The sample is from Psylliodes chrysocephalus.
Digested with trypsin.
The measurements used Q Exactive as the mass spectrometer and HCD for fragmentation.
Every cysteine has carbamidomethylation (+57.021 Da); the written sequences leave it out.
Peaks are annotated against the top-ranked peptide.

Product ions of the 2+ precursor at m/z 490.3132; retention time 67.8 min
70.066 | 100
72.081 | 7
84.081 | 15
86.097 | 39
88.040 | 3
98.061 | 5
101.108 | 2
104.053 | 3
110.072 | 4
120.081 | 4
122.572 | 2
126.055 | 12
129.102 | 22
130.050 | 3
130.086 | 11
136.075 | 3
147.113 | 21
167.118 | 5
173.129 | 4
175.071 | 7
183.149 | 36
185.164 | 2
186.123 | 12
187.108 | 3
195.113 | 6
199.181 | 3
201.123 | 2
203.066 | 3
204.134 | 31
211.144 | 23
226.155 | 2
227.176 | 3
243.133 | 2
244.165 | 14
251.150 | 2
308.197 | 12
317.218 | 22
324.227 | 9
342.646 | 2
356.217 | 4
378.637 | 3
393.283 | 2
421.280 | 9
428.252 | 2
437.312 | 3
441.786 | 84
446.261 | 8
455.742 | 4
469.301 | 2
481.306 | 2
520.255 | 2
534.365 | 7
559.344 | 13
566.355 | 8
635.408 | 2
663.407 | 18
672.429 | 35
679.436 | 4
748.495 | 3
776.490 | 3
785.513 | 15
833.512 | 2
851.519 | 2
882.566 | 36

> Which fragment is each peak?
147.113 y1; 204.134 y2; 317.218 y3; 446.261 y4; 559.344 y5; 672.429 y6; 785.513 y7; 882.566 y8; 441.786 y8²⁺; 195.113 b2; 308.197 b3; 421.280 b4; 534.365 b5; 663.407 b6; 776.490 b7; 833.512 b8; 129.102 y1-H2O; 130.086 y1-NH3; 186.123 y2-H2O; 187.108 y2-NH3; 428.252 y4-H2O; 167.118 a2; 393.283 a4; 635.408 a6; 748.495 a7; 481.306 precursor-H2O²⁺; 183.149 int(PI-CO); 199.181 int(IL-CO); 211.144 int(PI); 227.176 int(IL); 243.133 int(LE); 324.227 int(PIL); 356.217 int(LLE); 437.312 int(PILL); 469.301 int(ILLE); 566.355 int(PILLE); 679.436 int(PILLEL); 70.066 imm(P); 84.081 imm(K-NH3); 86.097 imm(L/I); 101.108 imm(K)

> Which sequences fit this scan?
PPILLELGK - near certain

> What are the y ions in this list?
y1, y2, y3, y4, y5, y6, y7 and y8.

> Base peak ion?
m/z 70.066 is due to imm(P), that is, the immonium ion of proline.

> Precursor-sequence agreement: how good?
The calculated m/z equals 490.3130; accordingly, the error equals +0.5 ppm.

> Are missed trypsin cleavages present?
It has none.